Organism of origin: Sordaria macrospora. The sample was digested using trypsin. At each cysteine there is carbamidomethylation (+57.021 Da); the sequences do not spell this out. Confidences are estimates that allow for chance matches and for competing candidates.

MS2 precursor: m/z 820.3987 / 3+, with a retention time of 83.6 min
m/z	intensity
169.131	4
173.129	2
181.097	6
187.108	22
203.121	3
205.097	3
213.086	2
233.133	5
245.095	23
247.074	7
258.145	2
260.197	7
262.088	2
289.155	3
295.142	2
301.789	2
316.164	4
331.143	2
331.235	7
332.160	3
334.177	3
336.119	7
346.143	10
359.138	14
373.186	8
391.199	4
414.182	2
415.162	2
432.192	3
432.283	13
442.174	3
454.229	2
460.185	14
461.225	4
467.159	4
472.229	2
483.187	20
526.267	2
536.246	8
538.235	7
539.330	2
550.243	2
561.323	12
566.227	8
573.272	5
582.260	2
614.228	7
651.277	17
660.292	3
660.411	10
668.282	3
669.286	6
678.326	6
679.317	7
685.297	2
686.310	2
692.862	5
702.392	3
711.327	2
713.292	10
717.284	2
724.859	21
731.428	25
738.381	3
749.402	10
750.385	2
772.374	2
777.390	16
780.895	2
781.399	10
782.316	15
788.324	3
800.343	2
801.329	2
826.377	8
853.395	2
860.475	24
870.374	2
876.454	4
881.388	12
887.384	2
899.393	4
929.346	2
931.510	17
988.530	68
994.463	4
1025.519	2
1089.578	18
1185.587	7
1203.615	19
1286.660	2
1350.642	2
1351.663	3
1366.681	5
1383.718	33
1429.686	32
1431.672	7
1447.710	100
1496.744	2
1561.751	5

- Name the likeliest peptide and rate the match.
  {"SVFGYDMVLPM[Oxidation]NTGAEAVETAIK": "high"}

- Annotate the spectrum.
  187.108	b2
205.097	internal FG
245.095	internal PM[Oxidation]
247.074	internal DM
260.197	y2
262.088	internal M[Oxidation]N
316.164	b3-18
331.235	y3
334.177	b3
336.119	internal GYD
346.143	internal DMV
359.138	internal PM[Oxidation]N
373.186	b4-18
391.199	b4
432.283	y4
460.185	internal PM[Oxidation]NT
467.159	internal GYDM
483.187	internal FGYD
536.246	b5-18
561.323	y5
651.277	b6-18
669.286	b6
731.428	y7
780.895	y15^2+
782.316	b7-18
860.475	y8
881.388	b8-18
899.393	b8
931.510	y9
988.530	y10
994.463	b9-18
1089.578	y11
1203.615	y12
1286.660	y13-64
1350.642	y13
1383.718	y14-64
1429.686	y14-18
1447.710	y14

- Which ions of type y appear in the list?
  y2, y3, y4, y5, y7, y8, y9, y10, y11, y12, y13, y14 and y15.